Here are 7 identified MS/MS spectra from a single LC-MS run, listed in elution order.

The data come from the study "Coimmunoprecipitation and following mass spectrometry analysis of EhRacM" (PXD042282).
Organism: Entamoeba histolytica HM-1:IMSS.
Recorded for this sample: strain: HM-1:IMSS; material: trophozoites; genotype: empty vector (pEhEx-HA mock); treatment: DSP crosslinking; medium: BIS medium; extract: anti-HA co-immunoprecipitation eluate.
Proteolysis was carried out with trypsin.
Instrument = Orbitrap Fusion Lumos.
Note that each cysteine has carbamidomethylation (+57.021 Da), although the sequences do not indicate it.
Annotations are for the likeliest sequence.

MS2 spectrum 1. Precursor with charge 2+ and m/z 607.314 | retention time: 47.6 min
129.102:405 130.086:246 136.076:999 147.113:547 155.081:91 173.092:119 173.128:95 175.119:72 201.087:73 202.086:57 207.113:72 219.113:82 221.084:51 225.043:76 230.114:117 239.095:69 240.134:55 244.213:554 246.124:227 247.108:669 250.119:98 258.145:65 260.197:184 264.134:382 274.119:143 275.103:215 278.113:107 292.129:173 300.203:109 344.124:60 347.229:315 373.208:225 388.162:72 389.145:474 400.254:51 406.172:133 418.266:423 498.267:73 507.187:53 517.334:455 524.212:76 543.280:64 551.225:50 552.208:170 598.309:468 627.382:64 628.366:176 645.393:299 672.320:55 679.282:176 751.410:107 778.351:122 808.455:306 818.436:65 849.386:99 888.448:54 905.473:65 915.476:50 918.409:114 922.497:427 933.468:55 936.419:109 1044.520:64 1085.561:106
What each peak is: y1 +K at 147.113 | y2 +L at 260.197 | y3 +S at 347.229 | y4 +A at 418.266 | y5 +V at 517.334 | y6 +Q at 645.393 | y7 +Y at 808.455 | y8 +N at 922.497 | y9 +Y at 1085.561 | y9 2+ at 543.280 | b2 +QY at 292.129 | b3 +N at 406.172 | y1-H2O at 129.102 | y1-NH3 at 130.086 | y4-H2O at 400.254 | y6-H2O at 627.382 | y6-NH3 at 628.366 | y8-NH3 at 905.473 | b2-H2O at 274.119 | b2-NH3 at 275.103 | b3-H2O at 388.162 | b3-NH3 at 389.145 | b4-H2O at 551.225 | b4-NH3 at 552.208 | b5-H2O at 679.282 | b6-H2O at 778.351 | b7-H2O at 849.386 | b8-H2O at 936.419 | a2 at 264.134 | p-H2O 2+ at 598.309 | int(VAS-H2O) at 240.134 | int(YN-CO) at 250.119 | int(VAS) at 258.145 | int(YN) at 278.113 | immonium Y at 136.076
Candidate sequences:
1. QYNYQVASLK (prob. 99%)
Chemical formula: C55H84N14O17
Intensity explained: 70%
Bond coverage: 9 of 9
Order not fixed by the main ion series: none

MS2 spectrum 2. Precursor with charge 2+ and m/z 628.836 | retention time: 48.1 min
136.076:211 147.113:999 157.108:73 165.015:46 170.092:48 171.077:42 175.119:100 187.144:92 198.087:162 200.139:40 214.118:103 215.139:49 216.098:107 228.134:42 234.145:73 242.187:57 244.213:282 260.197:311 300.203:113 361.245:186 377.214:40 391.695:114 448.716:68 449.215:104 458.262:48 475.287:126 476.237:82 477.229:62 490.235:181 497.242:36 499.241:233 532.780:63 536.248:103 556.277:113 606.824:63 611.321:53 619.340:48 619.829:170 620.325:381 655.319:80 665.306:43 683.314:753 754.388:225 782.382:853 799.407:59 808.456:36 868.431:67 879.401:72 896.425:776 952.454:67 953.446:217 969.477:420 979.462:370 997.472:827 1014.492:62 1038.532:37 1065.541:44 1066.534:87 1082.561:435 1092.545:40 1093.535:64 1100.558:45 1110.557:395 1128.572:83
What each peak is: y1 +K at 147.113 | y2 +L at 260.197 | y3 +T at 361.245 | y4 +N at 475.287 | y7 +SFV at 808.456 | y9 +YE at 1100.558 | b3 +RYE at 449.215 | b4 +S at 536.248 | b5 +F at 683.314 | b6 +V at 782.382 | b6 2+ at 391.695 | b7 +N at 896.425 | b7 2+ at 448.716 | b8 +T at 997.472 | b8 2+ at 499.241 | b9 +L at 1110.557 | y2-H2O at 242.187 | y4-NH3 at 458.262 | y9-H2O at 1082.561 | b5-H2O at 665.306 | b7-NH3 at 879.401 | b8-H2O at 979.462 | b8-H2O 2+ at 490.235 | b9-H2O at 1092.545 | b9-NH3 at 1093.535 | a5 at 655.319 | a6 at 754.388 | a7 at 868.431 | a8 at 969.477 | p-H2O 2+ at 619.829 | p-NH3 2+ at 620.325 | int(TL-CO) at 187.144 | int(NT-H2O) at 198.087 | int(VN) at 214.118 | int(TL) at 215.139 | int(NT) at 216.098 | immonium Y at 136.076
Candidate sequences:
1. RYESFVNTLK (prob. 99%)
Chemical formula: C57H89N15O17
Intensity explained: 82%
Bond coverage: 8 of 9
Order not fixed by the main ion series: Y2-E3

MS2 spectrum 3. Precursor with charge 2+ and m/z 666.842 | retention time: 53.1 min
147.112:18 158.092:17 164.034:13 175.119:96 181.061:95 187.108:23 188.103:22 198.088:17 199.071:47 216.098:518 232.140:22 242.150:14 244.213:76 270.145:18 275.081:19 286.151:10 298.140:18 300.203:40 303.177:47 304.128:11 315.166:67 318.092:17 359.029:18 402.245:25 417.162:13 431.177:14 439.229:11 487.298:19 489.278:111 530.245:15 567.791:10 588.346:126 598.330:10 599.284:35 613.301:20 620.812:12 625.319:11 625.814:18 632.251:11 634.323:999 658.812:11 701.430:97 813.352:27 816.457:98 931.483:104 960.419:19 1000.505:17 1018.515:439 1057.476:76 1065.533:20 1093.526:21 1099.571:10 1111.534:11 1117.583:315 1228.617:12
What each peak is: y1 +R at 175.119 | y2 +G at 232.140 | y3 +A at 303.177 | y4 +V at 402.245 | y5 +S at 489.278 | y6 +V at 588.346 | y7 +I at 701.430 | y8 +D at 816.457 | y9 +D at 931.483 | y10 +S at 1018.515 | y11 +V at 1117.583 | b2 +SQ at 216.098 | b3 +V at 315.166 | b6 +SDD at 632.251 | y1-NH3 at 158.092 | y3-NH3 at 286.151 | y10-H2O at 1000.505 | y11-H2O at 1099.571 | y12-NH3 at 1228.617 | b2-H2O at 198.088 | b2-NH3 at 199.071 | b3-NH3 at 298.140 | a2 at 188.103 | int(VS) at 187.108 | int(SDD) at 318.092 | int(VSDD) at 417.162 | int(SDDI) at 431.177
Candidate sequences:
1. SQVSDDIVSVAGR (prob. 99%)
Chemical formula: C54H93N17O22
Intensity explained: 58%
Bond coverage: 11 of 12
Order not fixed by the main ion series: S1-Q2

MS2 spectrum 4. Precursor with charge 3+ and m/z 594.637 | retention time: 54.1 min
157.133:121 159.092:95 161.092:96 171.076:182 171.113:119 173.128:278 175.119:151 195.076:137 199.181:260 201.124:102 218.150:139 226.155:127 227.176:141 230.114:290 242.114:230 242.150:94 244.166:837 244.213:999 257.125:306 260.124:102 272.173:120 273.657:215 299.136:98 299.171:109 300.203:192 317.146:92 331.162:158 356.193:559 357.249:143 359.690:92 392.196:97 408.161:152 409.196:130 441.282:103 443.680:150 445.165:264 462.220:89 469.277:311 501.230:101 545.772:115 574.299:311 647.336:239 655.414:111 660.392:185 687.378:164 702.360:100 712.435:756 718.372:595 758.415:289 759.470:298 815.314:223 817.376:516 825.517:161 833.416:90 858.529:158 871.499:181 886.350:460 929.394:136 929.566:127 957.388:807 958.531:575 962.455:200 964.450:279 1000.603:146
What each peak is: y2 +PK at 244.166 | y3 +I at 357.249 | y6 +AQV at 655.414 | y7 +G at 712.435 | y8 +I at 825.517 | b3 +FCH at 445.165 | b7 at 815.314 | b7 2+ at 408.161 | b8 +A at 886.350 | b8 2+ at 443.680 | b9 +A at 957.388 | y2-H2O at 226.155 | a9 at 929.394 | int(AIG) at 242.150 | int(GAQ) at 257.125 | int(AQV) at 299.171 | int(GAQV) at 356.193
Candidate sequences:
1. FCHPSADAAIGAQVIPK (prob. 99%)
Chemical formula: C79H124N22O23S
Intensity explained: 35%
Bond coverage: 8 of 16
Order not fixed by the main ion series: F1-H3, P4-D7, A12-V14, P16-K17
Further peaks fit a co-eluting peptide: TQSLAINLGDR/2 at m/z 594.32, with y1 at 175.119 | b2 at 230.114 | b3 at 317.146 | y6 at 687.378 | y7 at 758.415 | y8 at 871.499 | y9 at 958.531

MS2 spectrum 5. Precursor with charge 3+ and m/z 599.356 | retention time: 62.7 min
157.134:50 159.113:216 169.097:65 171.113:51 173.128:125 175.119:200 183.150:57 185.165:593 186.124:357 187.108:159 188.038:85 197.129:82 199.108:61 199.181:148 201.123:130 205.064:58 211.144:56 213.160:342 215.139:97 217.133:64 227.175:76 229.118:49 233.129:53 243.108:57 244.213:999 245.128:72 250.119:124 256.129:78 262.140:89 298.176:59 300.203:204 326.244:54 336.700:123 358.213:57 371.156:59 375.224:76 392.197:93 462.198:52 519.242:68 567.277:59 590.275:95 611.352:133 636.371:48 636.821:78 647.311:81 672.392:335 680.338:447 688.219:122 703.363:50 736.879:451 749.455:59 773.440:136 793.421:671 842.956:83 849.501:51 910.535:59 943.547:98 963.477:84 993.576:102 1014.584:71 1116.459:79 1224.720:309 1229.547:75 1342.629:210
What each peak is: y2 +DK at 262.140 | y3 +I at 375.224 | y6 +PTV at 672.392 | y6 2+ at 336.700 | y7 +T at 773.440 | y9 +GL at 943.547 | y10 +A at 1014.584 | y12 +PL at 1224.720 | b2 +VS at 187.108 | b10 at 910.535 | b2-H2O at 169.097 | b3-H2O at 256.129 | a2 at 159.113 | int(PTV) at 298.176
Candidate sequences:
1. VSSIGKPLAGLTPTVIDK (prob. 99%)
Chemical formula: C81H142N20O25
Intensity explained: 20%
Bond coverage: 9 of 17
Order not fixed by the main ion series: V1-S2, S3-K6, P7-L8, P13-V15, D17-K18

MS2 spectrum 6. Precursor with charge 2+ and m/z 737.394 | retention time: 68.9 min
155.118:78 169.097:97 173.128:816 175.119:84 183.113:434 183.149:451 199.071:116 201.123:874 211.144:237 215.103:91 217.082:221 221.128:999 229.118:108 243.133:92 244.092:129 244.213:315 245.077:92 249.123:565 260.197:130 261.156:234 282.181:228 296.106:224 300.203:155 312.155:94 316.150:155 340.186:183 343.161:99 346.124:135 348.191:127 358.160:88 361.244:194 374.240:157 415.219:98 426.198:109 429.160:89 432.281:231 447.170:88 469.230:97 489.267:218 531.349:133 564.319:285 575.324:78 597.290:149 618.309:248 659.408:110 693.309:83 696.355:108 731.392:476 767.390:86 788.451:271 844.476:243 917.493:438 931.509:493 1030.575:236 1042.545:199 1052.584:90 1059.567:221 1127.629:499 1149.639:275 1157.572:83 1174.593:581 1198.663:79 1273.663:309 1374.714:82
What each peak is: y2 +NK at 261.156 | y3 +L at 374.240 | y4 +D at 489.267 | y5 +E at 618.309 | y6 +L at 731.392 | y7 +I at 844.476 | y8 +S at 931.509 | y9 +Q at 1059.567 | y10 +D at 1174.593 | y11 +V at 1273.663 | y12 +T at 1374.714 | b2 +VT at 201.123 | b4 +VD at 415.219 | y9-NH3 at 1042.545 | y10-NH3 at 1157.572 | b2-H2O at 183.113 | b3-H2O at 282.181 | a2 at 173.128 | int(VD) at 215.103 | int(ED-CO) at 217.082 | int(DL) at 229.118 | int(LE) at 243.133 | int(DQ) at 244.092 | int(ED) at 245.077 | int(TVD) at 316.150 | int(VDQ) at 343.161 | int(LED) at 358.160
Candidate sequences:
1. VTVDQSILEDLNK (prob. 99%)
Chemical formula: C63H108N16O24
Intensity explained: 48%
Bond coverage: 11 of 12
Order not fixed by the main ion series: N12-K13
Further peaks fit a co-eluting peptide: TFVTDETSEAPLEEQVATLK/3 at m/z 736.70, with b2 at 249.123 | y2 at 260.197 | b3 at 348.191 | y3 at 361.244 | y4 at 432.281 | y5 at 531.349 | y6 at 659.408 | b6 at 693.309 | y7 at 788.451 | y8 at 917.493 | y9 at 1030.575 | y10 at 1127.629 | y11 at 1198.663

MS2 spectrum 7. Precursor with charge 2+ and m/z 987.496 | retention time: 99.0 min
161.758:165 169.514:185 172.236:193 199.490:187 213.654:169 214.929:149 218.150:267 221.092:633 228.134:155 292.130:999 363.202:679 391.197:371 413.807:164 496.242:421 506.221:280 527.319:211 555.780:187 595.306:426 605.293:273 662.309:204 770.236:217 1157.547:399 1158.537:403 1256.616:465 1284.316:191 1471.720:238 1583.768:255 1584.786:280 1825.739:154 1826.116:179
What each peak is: y2 +AK at 218.150 | y4 +YD at 496.242 | y5 +V at 595.306 | y10 at 1157.547 | y11 +V at 1256.616 | b2 +YG at 221.092 | b3 +A at 292.130 | b4 +V at 391.197 | a4 at 363.202 | int(GAV) at 228.134
Candidate sequences:
1. YGAVIDVVYDNGIVYDAK (prob. 90%)
Chemical formula: C91H136N20O29
Intensity explained: 53%
Bond coverage: 8 of 17
Order not fixed by the main ion series: Y1-G2, I5-V7, Y9-I13, Y15-D16, A17-K18